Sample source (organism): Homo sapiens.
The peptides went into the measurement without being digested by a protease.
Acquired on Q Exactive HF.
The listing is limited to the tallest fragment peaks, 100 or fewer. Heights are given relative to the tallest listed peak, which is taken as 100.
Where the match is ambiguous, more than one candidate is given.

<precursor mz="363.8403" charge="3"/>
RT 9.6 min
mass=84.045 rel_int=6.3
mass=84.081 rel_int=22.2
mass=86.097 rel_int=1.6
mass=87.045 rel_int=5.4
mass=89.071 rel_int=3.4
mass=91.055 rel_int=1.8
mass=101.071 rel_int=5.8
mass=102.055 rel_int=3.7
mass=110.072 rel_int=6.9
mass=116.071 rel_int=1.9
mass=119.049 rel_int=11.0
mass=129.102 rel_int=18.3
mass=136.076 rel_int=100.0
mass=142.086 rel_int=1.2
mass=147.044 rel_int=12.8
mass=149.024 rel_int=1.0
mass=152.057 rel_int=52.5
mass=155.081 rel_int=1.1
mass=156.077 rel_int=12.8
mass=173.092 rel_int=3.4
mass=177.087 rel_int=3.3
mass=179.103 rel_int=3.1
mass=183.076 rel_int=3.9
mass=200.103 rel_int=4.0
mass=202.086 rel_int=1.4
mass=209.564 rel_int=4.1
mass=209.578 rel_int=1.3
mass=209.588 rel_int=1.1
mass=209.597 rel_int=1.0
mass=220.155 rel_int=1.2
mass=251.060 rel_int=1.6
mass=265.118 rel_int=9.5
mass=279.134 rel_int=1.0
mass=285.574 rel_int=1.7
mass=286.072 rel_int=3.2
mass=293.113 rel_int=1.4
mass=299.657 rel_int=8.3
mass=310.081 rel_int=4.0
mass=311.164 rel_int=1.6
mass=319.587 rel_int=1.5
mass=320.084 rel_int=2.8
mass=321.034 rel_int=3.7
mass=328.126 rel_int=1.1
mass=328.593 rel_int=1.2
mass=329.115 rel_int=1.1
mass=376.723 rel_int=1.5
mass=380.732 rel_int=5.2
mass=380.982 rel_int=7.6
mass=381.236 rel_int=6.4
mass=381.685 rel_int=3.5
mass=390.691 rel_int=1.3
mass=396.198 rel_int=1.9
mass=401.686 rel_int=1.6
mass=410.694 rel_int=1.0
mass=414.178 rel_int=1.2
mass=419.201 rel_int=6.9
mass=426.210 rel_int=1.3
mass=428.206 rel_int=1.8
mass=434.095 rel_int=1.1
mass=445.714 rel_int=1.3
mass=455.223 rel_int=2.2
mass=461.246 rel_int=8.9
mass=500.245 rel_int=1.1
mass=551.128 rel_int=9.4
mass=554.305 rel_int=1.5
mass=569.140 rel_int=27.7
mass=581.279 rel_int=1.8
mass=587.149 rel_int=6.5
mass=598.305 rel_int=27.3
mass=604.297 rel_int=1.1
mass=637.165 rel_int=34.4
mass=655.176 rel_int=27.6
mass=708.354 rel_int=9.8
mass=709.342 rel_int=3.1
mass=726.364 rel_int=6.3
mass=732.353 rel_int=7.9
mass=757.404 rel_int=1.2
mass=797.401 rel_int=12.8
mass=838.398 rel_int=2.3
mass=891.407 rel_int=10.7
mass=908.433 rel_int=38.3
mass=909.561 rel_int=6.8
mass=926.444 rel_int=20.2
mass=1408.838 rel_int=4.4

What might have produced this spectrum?
1. YEAQHRQSA, 0.99

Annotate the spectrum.
84.045 → imm E-H2O
101.071 → imm Q
102.055 → imm E
110.072 → imm H
136.076 → imm Y
177.087 → y2
265.118 → a2
293.113 → b2
299.657 → y5^2
390.691 → y7-NH3^2
461.246 → y4
581.279 → y5-NH3
598.305 → y5
708.354 → y6-H2O
709.342 → y6-NH3
726.364 → y6
797.401 → y7
908.433 → y8-H2O
926.444 → y8

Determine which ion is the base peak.
At m/z 136.076 the ion is imm Y, which denotes the immonium ion of tyrosine.